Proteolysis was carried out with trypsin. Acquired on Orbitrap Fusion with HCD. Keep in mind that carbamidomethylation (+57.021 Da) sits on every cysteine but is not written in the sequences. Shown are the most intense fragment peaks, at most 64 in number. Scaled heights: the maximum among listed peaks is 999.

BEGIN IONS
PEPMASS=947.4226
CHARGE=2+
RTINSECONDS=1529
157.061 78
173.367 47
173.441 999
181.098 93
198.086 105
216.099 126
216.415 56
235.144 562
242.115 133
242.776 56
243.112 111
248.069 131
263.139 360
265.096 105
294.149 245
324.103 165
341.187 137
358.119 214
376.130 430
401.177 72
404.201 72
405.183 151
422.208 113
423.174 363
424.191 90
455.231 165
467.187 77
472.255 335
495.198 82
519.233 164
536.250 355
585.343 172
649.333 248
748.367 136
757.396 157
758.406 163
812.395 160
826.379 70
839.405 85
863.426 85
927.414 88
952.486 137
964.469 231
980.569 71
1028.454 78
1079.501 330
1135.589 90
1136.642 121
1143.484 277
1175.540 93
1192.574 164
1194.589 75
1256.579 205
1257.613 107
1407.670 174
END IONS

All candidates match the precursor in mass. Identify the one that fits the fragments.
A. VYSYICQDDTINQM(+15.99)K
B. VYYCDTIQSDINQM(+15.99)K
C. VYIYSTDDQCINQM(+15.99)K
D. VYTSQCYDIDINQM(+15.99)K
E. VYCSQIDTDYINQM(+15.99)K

E
Per candidate, the matched b and y ions number 5 for A, 5 for B, 5 for C, 5 for D and 11 for E.

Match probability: 99%
Ions assigned: a2+ 235.144, b2+ 263.139, y2+ 294.149, int CSQ-H2O 358.119, int CSQ 376.130, y3-NH3+ 405.183, y3+ 422.208, b3+ 423.174, y4-NH3+ 519.233, y4+ 536.250, y5+ 649.333, y6+ 812.395, y7-CH4SO+ 863.426, y7+ 927.414, y8-CH4SO+ 964.469, y8+ 1028.454, y9-CH4SO+ 1079.501, y9+ 1143.484, y10-CH4SO+ 1192.574, y10+ 1256.579, y12-CH4SO+ 1407.670